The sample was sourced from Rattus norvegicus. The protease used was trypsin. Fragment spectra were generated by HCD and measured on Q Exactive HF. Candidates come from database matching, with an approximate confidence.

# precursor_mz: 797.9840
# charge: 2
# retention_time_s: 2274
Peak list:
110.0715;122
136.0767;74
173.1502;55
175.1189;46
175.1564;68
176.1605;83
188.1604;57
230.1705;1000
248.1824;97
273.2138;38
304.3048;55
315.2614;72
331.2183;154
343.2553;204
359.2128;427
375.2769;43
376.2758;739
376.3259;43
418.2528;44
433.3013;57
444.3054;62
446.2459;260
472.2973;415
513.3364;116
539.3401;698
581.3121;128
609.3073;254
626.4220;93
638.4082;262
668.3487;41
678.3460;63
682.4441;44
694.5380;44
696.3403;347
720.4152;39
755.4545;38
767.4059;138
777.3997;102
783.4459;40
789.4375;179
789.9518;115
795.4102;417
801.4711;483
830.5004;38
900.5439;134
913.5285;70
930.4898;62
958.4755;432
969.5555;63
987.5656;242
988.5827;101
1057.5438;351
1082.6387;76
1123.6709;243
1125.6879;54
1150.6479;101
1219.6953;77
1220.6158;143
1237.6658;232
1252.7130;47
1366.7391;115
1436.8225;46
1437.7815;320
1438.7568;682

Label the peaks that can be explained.
y1 376.2758
y2 513.3364
y3 626.4220
y4 755.4545
y6 913.5285
y8 1123.6709
y9 1252.7130
b1 343.2553
b2 472.2973
b4 682.4441
b7 969.5555
b8 1082.6387
b9 1219.6953
a1 315.2614
a2 444.3054
imm. H 110.0715
tag ion 230.1705

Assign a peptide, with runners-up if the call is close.
(tmt)-LEPLGTELHK(tmt)
Estimated confidence: 99%
Alternatives: none found
Probable second peptide in the scan: (tmt)-ESYSVYVYK(tmt), charge 2, m/z 798.44; its peaks: b2 446.2459, y2 539.3401, b3 609.3073, y3 638.4082, b4 696.3403, b5 795.4102, y4 801.4711, y5 900.5439, b6 958.4755, b7 1057.5438, b8 1220.6158, y8 1237.6658